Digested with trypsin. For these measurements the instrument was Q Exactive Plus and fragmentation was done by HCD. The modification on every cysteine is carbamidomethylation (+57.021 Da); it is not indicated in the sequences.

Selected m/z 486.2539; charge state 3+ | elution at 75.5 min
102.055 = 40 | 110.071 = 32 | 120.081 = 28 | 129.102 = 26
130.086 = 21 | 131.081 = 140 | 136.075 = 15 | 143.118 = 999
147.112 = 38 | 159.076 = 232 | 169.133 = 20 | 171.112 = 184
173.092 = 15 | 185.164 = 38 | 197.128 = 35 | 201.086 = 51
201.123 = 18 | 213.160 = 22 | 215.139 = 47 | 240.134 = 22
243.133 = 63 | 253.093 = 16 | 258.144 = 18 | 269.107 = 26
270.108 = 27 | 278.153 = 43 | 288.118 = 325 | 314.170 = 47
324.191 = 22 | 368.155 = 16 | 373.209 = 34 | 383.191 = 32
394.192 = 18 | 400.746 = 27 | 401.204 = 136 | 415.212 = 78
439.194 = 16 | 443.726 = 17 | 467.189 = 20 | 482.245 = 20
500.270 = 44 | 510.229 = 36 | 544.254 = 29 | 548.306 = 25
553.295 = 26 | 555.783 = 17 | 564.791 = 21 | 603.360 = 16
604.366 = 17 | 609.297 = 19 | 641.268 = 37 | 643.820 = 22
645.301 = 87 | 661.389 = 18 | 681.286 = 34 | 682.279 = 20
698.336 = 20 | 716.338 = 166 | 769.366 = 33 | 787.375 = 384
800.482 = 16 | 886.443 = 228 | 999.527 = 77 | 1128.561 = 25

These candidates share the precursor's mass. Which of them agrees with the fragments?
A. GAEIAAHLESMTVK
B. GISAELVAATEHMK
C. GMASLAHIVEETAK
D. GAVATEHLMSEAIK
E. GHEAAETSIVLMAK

Which one? B, GISAELVAATEHMK. Matching the b and y ions to the spectrum gives 1 for A, 17 for B, 1 for C, 1 for D and 1 for E.

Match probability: 0.99
Identified fragments:
102.055	E immonium
110.071	H immonium
129.102	y1-H2O
130.086	y1-NH3
131.081	internal SA-CO
143.118	a2
147.112	y1
159.076	internal SA
171.112	b2
173.092	internal AT
185.164	internal LV-CO
201.086	internal AE
201.123	internal IS
213.160	internal LV
215.139	internal EL-CO
240.134	b3-H2O
243.133	internal EL
258.144	b3
269.107	internal HM
270.108	internal SAE-H2O
278.153	y2
288.118	internal SAE
314.170	internal AEL
368.155	internal TEH
394.192	y7^2
401.204	internal ISAE
415.212	y3
439.194	internal ATEH
443.726	y8^2
500.270	y9^2
544.254	y4
553.295	b6-H2O
555.783	y10-H2O^2
564.791	y10^2
643.820	y12^2
645.301	y5
716.338	y6
769.366	y7-H2O
787.375	y7
886.443	y8
999.527	y9
1128.561	y10